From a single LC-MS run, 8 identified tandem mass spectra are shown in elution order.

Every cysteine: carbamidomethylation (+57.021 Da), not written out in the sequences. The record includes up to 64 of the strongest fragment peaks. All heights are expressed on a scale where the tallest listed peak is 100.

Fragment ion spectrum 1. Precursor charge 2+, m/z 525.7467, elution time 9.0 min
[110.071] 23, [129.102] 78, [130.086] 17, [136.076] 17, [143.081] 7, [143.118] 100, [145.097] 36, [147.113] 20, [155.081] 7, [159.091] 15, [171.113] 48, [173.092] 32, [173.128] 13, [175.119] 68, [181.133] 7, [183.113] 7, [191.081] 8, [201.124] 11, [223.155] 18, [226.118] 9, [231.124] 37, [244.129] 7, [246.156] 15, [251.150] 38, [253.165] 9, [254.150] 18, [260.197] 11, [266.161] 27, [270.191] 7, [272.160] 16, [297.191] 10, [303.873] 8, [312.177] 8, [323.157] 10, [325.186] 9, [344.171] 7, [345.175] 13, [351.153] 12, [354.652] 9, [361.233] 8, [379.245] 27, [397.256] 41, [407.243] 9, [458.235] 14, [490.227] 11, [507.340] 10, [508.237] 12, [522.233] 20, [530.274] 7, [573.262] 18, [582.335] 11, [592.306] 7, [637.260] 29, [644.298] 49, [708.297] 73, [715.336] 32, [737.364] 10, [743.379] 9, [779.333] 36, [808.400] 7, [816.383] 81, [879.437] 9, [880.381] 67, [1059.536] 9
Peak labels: y1 175.119; y2 246.156; y4 522.233; y5 637.260; y6 708.297; y6²⁺ 354.652; y7 779.333; y8 880.381; y9²⁺ 490.227; b2 171.113; b3 272.160; y4-CH4SO 458.235; y5-CH4SO 573.262; y6-CH4SO 644.298; y7-CH4SO 715.336; y8-CH4SO 816.383; b3-H2O 254.150; b4-H2O 325.186; a2 143.118; int TAA-H2O 226.118; int TAA 244.129
Peptide: AVTAADM[Oxidation]EAR (0.99)
Intensity explained: 52% | Bonds covered: 8 of 9

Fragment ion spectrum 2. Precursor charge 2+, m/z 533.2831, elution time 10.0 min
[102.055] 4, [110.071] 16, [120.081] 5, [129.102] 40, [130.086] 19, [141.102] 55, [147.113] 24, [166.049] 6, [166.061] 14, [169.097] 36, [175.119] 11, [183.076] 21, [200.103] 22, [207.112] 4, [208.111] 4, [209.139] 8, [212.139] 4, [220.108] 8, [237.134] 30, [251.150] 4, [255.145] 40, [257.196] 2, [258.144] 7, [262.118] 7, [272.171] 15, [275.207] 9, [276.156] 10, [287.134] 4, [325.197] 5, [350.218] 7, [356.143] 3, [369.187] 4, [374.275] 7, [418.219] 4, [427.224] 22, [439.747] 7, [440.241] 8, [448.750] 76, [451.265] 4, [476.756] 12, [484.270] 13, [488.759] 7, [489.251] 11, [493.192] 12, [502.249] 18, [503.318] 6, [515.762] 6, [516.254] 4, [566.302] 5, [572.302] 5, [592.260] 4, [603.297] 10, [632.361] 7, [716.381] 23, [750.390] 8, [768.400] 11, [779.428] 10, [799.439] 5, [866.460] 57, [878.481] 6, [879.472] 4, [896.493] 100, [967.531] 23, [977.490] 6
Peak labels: y1 147.113; y2 275.207; y3 374.275; y4 503.318; y5 632.361; y6 779.428; y7 866.460; b2 200.103; b3 287.134; y1-H2O 129.102; y1-NH3 130.086; y2-H2O 257.196; y8-NH3 977.490; y8-H2O²⁺ 488.759; y8-NH3²⁺ 489.251; b2-NH3 183.076; int SFEE 493.192; Imm-E 102.055; Imm-F 120.081
Peptide: AQSFEEVKK (0.99)
Intensity explained: 29% | Bonds covered: 7 of 8

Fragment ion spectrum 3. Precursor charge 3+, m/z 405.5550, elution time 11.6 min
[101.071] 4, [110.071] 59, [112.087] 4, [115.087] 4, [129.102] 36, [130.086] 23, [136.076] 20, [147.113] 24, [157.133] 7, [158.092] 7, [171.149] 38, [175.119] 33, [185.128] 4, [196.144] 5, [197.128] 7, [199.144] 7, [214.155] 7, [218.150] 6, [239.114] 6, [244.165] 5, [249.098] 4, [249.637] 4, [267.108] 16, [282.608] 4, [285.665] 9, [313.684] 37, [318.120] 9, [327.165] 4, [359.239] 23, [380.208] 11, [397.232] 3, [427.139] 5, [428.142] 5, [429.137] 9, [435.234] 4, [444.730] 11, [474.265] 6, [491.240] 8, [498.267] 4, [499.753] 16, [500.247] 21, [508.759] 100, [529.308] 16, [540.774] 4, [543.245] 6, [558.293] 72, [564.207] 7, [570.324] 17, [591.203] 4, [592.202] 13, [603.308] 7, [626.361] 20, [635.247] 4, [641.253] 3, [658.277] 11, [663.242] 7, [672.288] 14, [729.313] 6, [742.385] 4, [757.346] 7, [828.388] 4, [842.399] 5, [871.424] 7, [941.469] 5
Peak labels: y1 175.119; y3 359.239; y4 474.265; y5 603.308; y6²⁺ 380.208; y7²⁺ 444.730; y8²⁺ 508.759; y9²⁺ 558.293; b2 199.144; y1-NH3 158.092; y6-NH3 742.385; y7-NH3 871.424; y8-H2O²⁺ 499.753; y8-NH3²⁺ 500.247; a2 171.149; int AL-CO 157.133; int AL 185.128; Imm-Q 101.071; Imm-R-NH3 112.087
Peptide: VVQEREDALR (0.99)
Intensity explained: 44% | Bonds covered: 8 of 9

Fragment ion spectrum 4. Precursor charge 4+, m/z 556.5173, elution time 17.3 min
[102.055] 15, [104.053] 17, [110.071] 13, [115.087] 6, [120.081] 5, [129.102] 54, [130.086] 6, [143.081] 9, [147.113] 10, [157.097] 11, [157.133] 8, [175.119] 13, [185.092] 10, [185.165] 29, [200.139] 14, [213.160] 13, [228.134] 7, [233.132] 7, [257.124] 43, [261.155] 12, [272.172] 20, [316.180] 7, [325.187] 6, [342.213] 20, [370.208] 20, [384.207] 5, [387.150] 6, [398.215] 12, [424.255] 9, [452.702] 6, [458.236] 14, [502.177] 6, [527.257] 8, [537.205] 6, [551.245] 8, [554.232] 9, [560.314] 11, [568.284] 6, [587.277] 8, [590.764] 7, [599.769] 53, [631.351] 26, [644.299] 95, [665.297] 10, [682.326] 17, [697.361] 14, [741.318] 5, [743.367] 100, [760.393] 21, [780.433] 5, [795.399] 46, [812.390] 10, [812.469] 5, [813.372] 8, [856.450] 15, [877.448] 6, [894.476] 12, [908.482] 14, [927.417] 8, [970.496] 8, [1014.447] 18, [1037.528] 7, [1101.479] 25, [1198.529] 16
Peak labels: y1 147.113; y2 261.155; y3 398.215; y4 527.257; y6 697.361; y7 812.390; y8 927.417; y9 1014.447; y10 1101.479; y10²⁺ 551.245; y11 1198.529; y11²⁺ 599.769; b2 213.160; b7 780.433; b8 894.476; y1-H2O 129.102; y1-NH3 130.086; y11-H2O²⁺ 590.764; b6-NH3²⁺ 325.187; b8-NH3 877.448; a2 185.165; int PSSD 387.150; int PSSDD 502.177; int PNNNN 554.232; Imm-E 102.055; Imm-M 104.053; Imm-H 110.071
Peptide: IVKPNNNNMPSSDDGLEHNK (0.99)
Intensity explained: 38% | Bonds covered: 13 of 19

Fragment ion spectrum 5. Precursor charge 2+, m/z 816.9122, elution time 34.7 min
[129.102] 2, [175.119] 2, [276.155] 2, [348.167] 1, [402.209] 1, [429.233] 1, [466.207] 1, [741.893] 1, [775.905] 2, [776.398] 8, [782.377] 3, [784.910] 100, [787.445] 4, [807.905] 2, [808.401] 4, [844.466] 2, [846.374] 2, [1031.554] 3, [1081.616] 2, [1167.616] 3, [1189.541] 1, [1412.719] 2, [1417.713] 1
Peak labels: y1 175.119; y4 466.207; y8 846.374; b6 787.445; b7 844.466; b10 1167.616; y4-CH4SO 402.209; y8-CH4SO 782.377; y13-CH4SO 1412.719; prec-CH4SO²⁺ 784.910; prec-H2O²⁺ 807.905; prec-NH3²⁺ 808.401
Peptide: RFQLLEGPPESM[Oxidation]GR (0.90)
Intensity explained: 84% | Bonds covered: 4 of 13

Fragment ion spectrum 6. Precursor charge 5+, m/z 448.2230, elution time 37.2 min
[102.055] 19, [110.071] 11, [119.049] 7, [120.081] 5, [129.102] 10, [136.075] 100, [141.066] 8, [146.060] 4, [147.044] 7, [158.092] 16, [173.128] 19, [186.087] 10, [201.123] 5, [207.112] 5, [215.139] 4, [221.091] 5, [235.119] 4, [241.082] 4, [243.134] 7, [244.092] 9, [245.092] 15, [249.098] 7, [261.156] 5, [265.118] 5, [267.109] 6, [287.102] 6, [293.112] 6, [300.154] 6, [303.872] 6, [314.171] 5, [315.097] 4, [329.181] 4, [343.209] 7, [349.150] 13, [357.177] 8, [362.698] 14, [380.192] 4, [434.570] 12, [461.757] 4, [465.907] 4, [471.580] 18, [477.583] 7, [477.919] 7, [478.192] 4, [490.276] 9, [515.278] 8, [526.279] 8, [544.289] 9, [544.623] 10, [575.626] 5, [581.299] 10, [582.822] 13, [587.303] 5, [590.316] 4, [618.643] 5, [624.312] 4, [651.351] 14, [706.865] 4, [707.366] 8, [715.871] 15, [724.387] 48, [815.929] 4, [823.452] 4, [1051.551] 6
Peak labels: y2 261.156; y7²⁺ 461.757; y8 1051.551; y8²⁺ 526.279; y9²⁺ 582.822; y10²⁺ 651.351; y10³⁺ 434.570; y11²⁺ 715.871; y11³⁺ 477.583; y12³⁺ 515.278; y13²⁺ 815.929; y13³⁺ 544.289; y14³⁺ 587.303; b2 186.087; b3 349.150; b4 478.192; y1-H2O 129.102; y11-H2O²⁺ 706.865; a2 158.092; int SL-CO 173.128; int SL 201.123; int LE-CO 215.139; int LE 243.134; int EN 244.092; int EH-H2O 249.098; int YE-CO 265.118; int EH 267.109; int YE 293.112; int LEH 380.192; Imm-E 102.055; Imm-H 110.071; Imm-F 120.081; Imm-Y 136.075; y11³⁺ M+1 477.919; y13³⁺ M+1 544.623
Peptide: NAYEESLEHLETFKRENK (0.99)
Intensity explained: 62% | Bonds covered: 11 of 17

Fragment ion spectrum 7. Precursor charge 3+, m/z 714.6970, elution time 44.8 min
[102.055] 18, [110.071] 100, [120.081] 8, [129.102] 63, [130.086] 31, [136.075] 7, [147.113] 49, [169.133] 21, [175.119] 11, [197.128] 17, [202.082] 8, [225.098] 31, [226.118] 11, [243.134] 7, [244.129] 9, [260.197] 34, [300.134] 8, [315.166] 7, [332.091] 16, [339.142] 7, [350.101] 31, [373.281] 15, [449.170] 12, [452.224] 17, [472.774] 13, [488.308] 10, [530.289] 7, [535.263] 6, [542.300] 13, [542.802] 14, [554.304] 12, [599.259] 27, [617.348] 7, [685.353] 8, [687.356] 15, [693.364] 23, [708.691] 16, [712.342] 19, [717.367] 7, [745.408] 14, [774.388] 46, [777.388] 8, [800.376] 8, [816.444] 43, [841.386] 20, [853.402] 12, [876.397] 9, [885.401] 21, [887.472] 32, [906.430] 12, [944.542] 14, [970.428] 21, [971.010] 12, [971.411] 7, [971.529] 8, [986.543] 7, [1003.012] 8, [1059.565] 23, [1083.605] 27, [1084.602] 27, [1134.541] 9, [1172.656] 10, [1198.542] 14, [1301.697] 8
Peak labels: y1 147.113; y2 260.197; y3 373.281; y4 488.308; y5 617.348; y6 745.408; y7 816.444; y8 944.542; y8²⁺ 472.774; y9 1059.565; y9²⁺ 530.289; y10 1172.656; y11 1301.697; y17²⁺ 1003.012; b2 225.098; b3 339.142; b4 452.224; b5 599.259; b5²⁺ 300.134; b6 712.342; b7 841.386; b8 970.428; b10 1198.542; b15²⁺ 885.401; y1-H2O 129.102; y1-NH3 130.086; y17-CH4SO²⁺ 971.010; b5-CH4SO 535.263; b7-CH4SO 777.388; b8-CH4SO 906.430; b10-CH4SO 1134.541; b15-H2O²⁺ 876.397; prec-CH4SO³⁺ 693.364; prec-H2O³⁺ 708.691; int SN 202.082; int LE 243.134; int DK 244.129; int SNL 315.166; Imm-E 102.055; Imm-H 110.071
Peptide: HSNLM[Oxidation]LEELDKAQEDILK (0.99)
Intensity explained: 67% | Bonds covered: 17 of 17

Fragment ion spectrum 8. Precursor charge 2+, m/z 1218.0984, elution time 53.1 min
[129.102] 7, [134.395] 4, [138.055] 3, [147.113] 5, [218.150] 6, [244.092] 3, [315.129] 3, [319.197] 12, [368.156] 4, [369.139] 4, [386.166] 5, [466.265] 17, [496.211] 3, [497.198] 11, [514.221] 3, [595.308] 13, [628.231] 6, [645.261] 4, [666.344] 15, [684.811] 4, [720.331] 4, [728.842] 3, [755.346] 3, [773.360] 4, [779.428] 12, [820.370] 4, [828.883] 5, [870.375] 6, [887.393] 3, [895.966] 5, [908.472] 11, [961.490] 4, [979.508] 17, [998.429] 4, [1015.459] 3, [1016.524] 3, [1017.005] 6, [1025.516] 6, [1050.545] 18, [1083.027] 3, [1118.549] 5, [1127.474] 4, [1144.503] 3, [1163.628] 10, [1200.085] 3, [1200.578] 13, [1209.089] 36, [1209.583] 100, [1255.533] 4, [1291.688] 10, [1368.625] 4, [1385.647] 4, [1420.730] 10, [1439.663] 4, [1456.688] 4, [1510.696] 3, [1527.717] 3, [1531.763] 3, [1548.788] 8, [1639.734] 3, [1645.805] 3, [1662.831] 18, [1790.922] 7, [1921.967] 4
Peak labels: y1 147.113; y2 218.150; y3 319.197; y4 466.265; y5 595.308; y6 666.344; y7 779.428; y8 908.472; y9 979.508; y10 1050.545; y11 1163.628; y12 1291.688; y13 1420.730; y14 1548.788; y15 1662.831; y16 1790.922; y16²⁺ 895.966; y17 1921.967; y17²⁺ 961.490; y18²⁺ 1025.516; y19²⁺ 1083.027; y20²⁺ 1118.549; b4 386.166; b5 514.221; b6 645.261; b7 773.360; b9 1015.459; b10 1144.503; b12 1385.647; b13 1456.688; b13²⁺ 728.842; b14 1527.717; b15²⁺ 828.883; y1-H2O 129.102; y14-NH3 1531.763; y15-NH3 1645.805; y18-NH3²⁺ 1017.005; b4-H2O 368.156; b4-NH3 369.139; b5-H2O 496.211; b5-NH3 497.198; b7-H2O 755.346; b8-NH3 870.375; b9-NH3 998.429; b10-NH3 1127.474; b11-NH3 1255.533; b12-NH3 1368.625; b12-NH3²⁺ 684.811; b13-NH3 1439.663; b13-NH3²⁺ 720.331; b14-NH3 1510.696; b15-NH3 1639.734; b15-NH3²⁺ 820.370; prec-H2O²⁺ 1209.089; prec-NH3²⁺ 1209.583; int DQ 244.092; int ADQ 315.129
Peptide: QAADQMKNQEQLAAELAEFTAK (0.99)
Intensity explained: 93% | Bonds covered: 20 of 21

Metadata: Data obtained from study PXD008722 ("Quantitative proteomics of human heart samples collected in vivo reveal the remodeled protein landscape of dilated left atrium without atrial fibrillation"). Sample: Homo sapiens. Recorded for this sample: material: right atrium biopsy; clinical group: mitral valve regurgitation; fraction: 10. The peptides come from proteins digested with trypsin. MS/MS on Q Exactive, fragmentation by HCD.